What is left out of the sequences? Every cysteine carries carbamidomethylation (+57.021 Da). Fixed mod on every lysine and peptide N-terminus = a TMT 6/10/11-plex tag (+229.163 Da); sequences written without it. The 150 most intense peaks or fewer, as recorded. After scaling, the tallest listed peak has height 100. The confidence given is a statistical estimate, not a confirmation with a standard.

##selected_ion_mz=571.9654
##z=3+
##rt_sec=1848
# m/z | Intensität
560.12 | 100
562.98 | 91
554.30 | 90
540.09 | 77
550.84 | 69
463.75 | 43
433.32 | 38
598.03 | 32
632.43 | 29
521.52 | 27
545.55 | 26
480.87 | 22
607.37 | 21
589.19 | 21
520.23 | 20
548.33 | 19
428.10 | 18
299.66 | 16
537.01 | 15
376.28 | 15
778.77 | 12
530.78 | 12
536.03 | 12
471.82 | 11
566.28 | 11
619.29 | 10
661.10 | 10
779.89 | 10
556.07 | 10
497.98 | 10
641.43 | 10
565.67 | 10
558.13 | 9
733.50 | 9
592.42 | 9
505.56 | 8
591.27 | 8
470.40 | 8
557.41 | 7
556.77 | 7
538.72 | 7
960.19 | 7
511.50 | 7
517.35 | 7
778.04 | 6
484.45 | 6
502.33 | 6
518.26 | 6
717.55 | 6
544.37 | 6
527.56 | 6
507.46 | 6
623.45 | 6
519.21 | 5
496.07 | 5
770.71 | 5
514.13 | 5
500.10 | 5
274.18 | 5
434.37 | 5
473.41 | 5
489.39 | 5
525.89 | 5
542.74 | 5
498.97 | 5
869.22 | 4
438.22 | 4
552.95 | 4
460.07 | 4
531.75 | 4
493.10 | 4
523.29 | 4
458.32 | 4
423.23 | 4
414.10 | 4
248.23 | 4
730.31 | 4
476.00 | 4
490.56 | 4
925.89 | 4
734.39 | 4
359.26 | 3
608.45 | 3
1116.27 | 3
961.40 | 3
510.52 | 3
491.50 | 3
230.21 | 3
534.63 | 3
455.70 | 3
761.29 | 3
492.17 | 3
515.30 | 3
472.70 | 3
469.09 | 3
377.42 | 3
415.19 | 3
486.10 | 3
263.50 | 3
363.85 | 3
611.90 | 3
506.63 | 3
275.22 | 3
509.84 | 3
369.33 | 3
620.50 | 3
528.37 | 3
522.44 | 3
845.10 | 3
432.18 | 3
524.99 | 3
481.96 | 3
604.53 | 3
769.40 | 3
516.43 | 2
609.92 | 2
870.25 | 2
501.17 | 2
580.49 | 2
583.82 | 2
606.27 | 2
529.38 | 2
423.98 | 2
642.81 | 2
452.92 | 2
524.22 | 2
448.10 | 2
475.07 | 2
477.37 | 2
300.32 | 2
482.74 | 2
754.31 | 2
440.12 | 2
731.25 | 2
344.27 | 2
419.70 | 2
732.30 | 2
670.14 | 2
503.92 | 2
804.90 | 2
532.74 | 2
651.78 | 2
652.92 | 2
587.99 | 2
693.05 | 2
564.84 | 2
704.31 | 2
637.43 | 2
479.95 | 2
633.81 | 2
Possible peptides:
#1 GSTNQQDFSSGK, 0.99
Bonds covered: 6 of 11; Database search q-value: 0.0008; Precursor neutral mass: 1712.874 Da; Order taken from the database: G1-N4, Q5-D7
Marked peaks: 562.98 y8²⁺; 554.30 b8²⁺; 433.32 y2; 598.03 b9²⁺; 632.43 b10-H2O²⁺; 545.55 b8-H2O²⁺; 480.87 b7²⁺; 607.37 y4; 520.23 y3; 376.28 y1; 471.82 b7-H2O²⁺; 566.28 prec-H2O³⁺; 641.43 b10²⁺; 434.37 y2 isotope; 608.45 y4 isotope; 377.42 y1 isotope

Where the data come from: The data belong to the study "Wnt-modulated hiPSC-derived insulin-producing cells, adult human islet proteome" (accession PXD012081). Sample from Homo sapiens. Conditions of this sample: run type: fraction series; material: hiPSC-derived pancreatic endocrine cells and adult pancreatic islets (mixed in TMT pool); extract: basic pH reversed-phase peptide fraction. Cleaved with trypsin. Recorded with CID fragmentation (instrument: Orbitrap Fusion). Low-resolution MS/MS; allow 0.5 m/z on fragment masses.